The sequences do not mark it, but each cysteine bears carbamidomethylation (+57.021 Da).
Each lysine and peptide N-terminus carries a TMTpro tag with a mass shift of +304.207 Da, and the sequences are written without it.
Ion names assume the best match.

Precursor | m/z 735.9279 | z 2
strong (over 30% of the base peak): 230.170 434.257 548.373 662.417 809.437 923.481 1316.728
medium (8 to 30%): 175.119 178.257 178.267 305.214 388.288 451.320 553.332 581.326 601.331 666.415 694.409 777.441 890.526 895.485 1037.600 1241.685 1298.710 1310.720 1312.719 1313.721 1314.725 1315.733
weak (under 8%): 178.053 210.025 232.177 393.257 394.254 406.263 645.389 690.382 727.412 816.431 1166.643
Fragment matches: 451.320 -> y1+ +K, 548.373 -> y2+ +P, 662.417 -> y3+ +N, 777.441 -> y4+ +D, 890.526 -> y5+ +I, 1037.600 -> y6+ +F, 434.257 -> b1+ +E, 581.326 -> b2+ +F, 694.409 -> b3+ +I, 809.437 -> b4+ +D, 923.481 -> b5+ +N, 645.389 -> y3-NH3+, 406.263 -> a1+, 553.332 -> a2+, 666.415 -> a3+, 895.485 -> a5+, 727.412 -> prec-NH3++, 305.214 -> whole tag
Call: EFIDNPK [99%]
Mods: only the fixed ones
Monoisotopic mass: 1469.8375 Da
Matched intensity: 65%
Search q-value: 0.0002
Source protein: Mitochondrial chaperone BCS1 (Bcs1l, Q9CZP5)
Species: Mus musculus
Precursor neutral mass: 1469.841 Da

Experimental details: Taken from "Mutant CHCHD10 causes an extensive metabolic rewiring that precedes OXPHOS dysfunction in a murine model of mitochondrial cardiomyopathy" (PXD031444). The sample under study is from Mus musculus. Sample conditions: material: heart. Digestion of the proteins employed trypsin. The fragmentation method was HCD, and the measurements were made on Orbitrap Fusion Lumos.